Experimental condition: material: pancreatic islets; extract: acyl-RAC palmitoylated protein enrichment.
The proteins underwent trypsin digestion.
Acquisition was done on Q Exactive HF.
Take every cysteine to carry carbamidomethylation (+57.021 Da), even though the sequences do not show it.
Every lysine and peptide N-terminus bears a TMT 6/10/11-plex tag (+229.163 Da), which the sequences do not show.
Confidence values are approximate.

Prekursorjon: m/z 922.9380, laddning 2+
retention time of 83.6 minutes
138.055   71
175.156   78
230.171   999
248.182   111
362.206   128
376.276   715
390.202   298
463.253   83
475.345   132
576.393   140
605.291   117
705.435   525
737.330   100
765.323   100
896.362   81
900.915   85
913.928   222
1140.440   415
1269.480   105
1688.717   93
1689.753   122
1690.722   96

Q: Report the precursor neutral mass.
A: 1843.861 Da, from (m/z − 1.00728) × 2.

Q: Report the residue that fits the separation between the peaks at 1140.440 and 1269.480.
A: A gap of 129.040 fits glutamate (E), residue mass 129.043.

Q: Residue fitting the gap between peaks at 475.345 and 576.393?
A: Delta = 101.048; match: threonine (T) (residue mass 101.048).

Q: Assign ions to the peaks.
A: 376.276 -> y1 +K; 475.345 -> y2 +V; 576.393 -> y3 +T; 705.435 -> y4 +E; 390.202 -> b1 +C; 605.291 -> b3 +TN; 765.323 -> b4 +C; 896.362 -> b5 +M; 1140.440 -> b7 +ED; 1269.480 -> b8 +E; 362.206 -> a1; 463.253 -> a2; 737.330 -> a4; 913.928 -> prec-H2O++; 230.171 -> intact tag

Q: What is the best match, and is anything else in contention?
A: CTNCMEDETVK
How sure: 99%